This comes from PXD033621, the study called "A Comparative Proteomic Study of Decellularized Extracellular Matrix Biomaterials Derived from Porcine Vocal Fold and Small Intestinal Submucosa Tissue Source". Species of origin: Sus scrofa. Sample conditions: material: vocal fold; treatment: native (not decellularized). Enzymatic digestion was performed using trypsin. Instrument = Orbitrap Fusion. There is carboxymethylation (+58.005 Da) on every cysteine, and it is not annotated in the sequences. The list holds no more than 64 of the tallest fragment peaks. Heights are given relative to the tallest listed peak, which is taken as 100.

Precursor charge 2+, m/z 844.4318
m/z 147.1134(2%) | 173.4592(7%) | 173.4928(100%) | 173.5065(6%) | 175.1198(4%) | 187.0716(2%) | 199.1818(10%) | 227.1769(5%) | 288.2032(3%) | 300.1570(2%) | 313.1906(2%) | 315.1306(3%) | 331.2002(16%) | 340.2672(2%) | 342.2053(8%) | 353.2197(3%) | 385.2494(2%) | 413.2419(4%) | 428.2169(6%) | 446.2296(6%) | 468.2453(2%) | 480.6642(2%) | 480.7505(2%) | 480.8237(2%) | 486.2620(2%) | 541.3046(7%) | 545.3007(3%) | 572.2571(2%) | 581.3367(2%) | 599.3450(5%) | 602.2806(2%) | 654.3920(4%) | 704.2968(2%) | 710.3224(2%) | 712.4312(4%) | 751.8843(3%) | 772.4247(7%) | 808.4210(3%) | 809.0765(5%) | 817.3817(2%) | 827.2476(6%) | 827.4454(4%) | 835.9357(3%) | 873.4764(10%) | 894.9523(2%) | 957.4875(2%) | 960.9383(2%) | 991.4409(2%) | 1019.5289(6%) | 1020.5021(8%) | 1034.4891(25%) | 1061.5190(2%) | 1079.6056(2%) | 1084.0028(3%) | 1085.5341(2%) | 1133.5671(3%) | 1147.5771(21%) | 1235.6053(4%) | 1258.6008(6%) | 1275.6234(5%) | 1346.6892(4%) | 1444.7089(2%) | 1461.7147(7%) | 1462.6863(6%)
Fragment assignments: 147.11: y1 +K; 331.20: y3 +PS; 446.23: y4 +D; 545.30: y5 +V; 772.42: y8 +GGI; 873.48: y9 +T; 1034.49: y10 +C; 1147.58: y11 +L; 1275.62: y12 +Q; 1346.69: y13 +A; 1461.71: y14 +D; 227.18: b2 +LL; 342.21: b3 +D; 413.24: b4 +A; 541.30: b5 +Q; 654.39: b6 +L; 313.19: y3-H2O; 428.22: y4-H2O; 1258.60: y12-NH3; 199.18: a2; 385.25: a4; 835.94: p-NH3++; 300.16: internal LDA; 315.13: internal DAQ
Candidates, best first:
* LLDAQLCTGGIVDPSK, very high
Modified residues: only the fixed ones; Monoisotopic mass: 1686.8498 Da; Backbone bonds with an ion: 11 of 15; Order not shown by the fragments: G9-I11, P14-S15